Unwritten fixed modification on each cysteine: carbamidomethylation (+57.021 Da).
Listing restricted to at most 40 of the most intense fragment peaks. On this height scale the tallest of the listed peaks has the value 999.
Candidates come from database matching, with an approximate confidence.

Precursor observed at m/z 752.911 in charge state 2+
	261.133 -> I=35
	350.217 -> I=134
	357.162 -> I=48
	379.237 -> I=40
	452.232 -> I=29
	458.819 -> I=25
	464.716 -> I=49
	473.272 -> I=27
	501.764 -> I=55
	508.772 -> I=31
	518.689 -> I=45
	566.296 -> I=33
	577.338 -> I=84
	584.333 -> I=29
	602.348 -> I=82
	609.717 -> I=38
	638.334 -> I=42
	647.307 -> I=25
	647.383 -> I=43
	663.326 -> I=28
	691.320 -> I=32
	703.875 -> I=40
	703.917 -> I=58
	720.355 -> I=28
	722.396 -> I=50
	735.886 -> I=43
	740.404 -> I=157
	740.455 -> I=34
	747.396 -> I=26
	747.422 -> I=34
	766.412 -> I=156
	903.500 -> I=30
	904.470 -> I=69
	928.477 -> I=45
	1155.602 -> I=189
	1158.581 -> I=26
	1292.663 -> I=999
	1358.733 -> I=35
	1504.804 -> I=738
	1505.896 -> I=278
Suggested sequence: VIHGGLYYPTGSLK (prob. 0.99)
Mods: none
Chemical formula: C71H109N17O19
Calculated mass: 1503.8086 Da
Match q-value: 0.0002
Measured neutral mass: 1503.807 Da
Fragment assignments: 1292.663 is y12, 1504.804 is parent, 1155.602 is y11, 740.404 is b7, 350.217 is b3, 577.338 is b6, 602.348 is y6, 722.396 is b7-H2O, 928.477 is y8, 638.334 is y12-NH3++, 1358.733 is b13, 584.333 is y6-H2O, 452.232 is b8++, 747.396 is y7-H2O, 1158.581 is b11

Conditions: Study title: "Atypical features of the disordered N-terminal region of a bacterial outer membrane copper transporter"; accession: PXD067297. Source species: Caulobacter vibrioides NA1000. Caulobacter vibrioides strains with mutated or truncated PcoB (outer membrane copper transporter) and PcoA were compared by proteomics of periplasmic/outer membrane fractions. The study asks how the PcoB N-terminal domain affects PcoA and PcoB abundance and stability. Recorded for this sample: strain: NA1000; medium: PYE. Protease used: trypsin. Instrument used: timsTOF Pro.